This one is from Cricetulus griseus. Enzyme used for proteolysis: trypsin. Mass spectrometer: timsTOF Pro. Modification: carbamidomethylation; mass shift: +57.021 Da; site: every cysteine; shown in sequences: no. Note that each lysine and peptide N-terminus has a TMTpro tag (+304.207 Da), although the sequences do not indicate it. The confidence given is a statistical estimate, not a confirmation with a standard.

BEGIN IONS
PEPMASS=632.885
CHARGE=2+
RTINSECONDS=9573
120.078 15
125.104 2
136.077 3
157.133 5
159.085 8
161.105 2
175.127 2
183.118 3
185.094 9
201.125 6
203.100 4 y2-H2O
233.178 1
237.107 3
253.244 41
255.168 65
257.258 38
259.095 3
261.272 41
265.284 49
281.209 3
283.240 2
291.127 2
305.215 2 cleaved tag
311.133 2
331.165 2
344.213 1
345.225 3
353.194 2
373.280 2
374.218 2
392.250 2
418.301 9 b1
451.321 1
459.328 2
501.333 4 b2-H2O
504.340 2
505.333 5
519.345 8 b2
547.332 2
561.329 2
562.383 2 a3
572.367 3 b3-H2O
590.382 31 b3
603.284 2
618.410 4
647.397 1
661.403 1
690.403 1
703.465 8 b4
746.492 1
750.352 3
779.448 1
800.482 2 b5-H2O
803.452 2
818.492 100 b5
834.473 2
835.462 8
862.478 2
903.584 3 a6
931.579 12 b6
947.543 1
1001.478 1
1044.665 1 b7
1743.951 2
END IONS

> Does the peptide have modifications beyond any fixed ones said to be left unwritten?
No modification to report.

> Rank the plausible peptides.
LTAIDILTT - 99%

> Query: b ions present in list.
b1, b2, b3, b4, b5, b6 and b7.